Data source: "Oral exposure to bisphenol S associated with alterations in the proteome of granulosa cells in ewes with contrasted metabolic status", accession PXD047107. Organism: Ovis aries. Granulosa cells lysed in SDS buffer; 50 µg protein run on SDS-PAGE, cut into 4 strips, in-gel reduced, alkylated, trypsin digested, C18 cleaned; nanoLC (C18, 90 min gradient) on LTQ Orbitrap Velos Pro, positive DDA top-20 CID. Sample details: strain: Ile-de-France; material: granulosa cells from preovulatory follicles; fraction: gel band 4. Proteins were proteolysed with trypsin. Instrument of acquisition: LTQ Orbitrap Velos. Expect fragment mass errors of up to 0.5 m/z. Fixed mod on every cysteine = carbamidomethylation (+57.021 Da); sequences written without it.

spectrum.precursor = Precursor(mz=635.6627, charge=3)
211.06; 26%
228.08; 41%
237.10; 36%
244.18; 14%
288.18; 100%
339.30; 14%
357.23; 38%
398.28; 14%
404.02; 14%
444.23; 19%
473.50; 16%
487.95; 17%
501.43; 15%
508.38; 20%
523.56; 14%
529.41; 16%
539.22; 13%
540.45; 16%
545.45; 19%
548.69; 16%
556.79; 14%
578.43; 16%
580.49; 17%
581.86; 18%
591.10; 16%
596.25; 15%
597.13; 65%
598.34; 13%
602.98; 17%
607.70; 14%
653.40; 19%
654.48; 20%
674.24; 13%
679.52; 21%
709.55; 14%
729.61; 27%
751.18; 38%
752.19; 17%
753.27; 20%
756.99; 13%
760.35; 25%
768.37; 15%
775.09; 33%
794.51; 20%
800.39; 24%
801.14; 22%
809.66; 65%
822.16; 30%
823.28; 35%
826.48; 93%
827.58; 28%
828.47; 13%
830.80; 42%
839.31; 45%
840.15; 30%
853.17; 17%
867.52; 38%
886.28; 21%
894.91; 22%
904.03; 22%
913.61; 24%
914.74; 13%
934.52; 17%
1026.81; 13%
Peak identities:
- y2, 288.18
- y4, 545.45
- y6, 729.61
- y7, 826.48
- y8, 913.61
- y11++, 654.48
- y13++, 775.09
- y14++, 839.31
- b2, 228.08
- b3, 357.23
- b6, 751.18
- b9++, 540.45
- b14++, 809.66
- b2-NH3, 211.06
- b6 M+1, 752.19
- y7 M+1, 827.58
- y8 M+1, 914.74
Best hit: VQELQDKLSPLAQELR with a calcium ion in place of two protons (+37.947 Da); the site is not settled (fairly confident)
Precursor neutral mass: 1903.966 Da